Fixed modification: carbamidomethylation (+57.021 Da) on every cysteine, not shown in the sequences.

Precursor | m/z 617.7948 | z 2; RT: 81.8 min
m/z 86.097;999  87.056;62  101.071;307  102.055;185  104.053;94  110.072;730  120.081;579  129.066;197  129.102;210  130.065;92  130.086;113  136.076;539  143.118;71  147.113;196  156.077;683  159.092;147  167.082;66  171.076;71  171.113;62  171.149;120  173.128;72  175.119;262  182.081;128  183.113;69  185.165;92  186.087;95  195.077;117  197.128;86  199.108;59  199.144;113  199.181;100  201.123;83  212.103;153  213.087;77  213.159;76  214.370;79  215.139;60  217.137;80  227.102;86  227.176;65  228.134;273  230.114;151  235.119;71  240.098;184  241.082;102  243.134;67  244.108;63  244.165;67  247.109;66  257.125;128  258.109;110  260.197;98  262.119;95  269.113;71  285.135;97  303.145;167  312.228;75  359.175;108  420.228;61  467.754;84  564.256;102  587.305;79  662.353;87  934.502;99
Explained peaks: {"156.077": "y1", "303.145": "y2", "564.256": "y4", "258.109": "b2", "285.135": "y2-H2O", "240.098": "b2-H2O", "241.082": "b2-NH3", "101.071": "a1", "230.114": "a2", "215.139": "int EL-CO", "228.134": "int LN", "243.134": "int EL", "262.119": "int FN", "86.097": "imm. L/I", "87.056": "imm. N", "102.055": "imm. E", "110.072": "imm. H", "120.081": "imm. F"}
Best candidate: QELNSVFNFH, 0.60; or other, 0.40
Observed mass: 1233.575 Da

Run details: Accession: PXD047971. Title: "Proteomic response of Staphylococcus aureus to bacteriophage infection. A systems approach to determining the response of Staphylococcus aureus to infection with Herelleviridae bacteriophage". Origin (species): Staphylococcus aureus. Recorded for this sample: strain: SA191REV (sequence type 239); material: cells; medium: LB. Digestion protease: trypsin. MS/MS acquired on Q Exactive HF.